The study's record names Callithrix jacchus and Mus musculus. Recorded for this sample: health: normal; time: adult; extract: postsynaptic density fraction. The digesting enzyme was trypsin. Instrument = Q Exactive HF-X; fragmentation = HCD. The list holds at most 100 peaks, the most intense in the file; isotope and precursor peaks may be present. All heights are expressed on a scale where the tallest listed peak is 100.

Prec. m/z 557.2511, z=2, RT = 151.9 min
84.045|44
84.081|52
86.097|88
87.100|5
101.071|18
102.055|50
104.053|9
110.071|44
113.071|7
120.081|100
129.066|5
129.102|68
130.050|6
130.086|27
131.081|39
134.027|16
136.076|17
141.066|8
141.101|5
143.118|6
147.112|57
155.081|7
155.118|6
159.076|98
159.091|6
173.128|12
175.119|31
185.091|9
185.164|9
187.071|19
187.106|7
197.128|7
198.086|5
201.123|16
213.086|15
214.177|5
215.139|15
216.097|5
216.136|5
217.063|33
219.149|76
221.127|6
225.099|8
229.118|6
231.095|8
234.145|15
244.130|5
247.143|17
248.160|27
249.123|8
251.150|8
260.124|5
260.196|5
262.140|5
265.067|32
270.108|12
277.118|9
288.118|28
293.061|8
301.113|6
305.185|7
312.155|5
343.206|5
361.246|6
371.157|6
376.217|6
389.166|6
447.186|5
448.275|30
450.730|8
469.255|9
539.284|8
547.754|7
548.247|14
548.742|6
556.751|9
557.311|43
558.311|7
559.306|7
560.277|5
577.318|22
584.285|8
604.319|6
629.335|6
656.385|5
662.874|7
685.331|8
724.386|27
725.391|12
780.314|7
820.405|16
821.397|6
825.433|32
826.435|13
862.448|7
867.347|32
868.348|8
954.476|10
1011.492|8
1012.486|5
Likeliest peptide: FVSGAC(+58.01)DASAK
Confidence: 75%
Assignments: 84.081 = imm K-NH3; 120.081 = imm F; 129.102 = y1-H2O; 130.086 = y1-NH3; 147.112 = y1; 198.086 = int(SGA-H2O); 201.123 = y2-NH3; 216.097 = int(SGA); 219.149 = a2; 244.130 = int(VSG); 247.143 = b2; 305.185 = y3; 376.217 = y4; 548.247 = precursor-H2O++; 780.314 = y8; 867.347 = y9; 868.348 = y9 iso1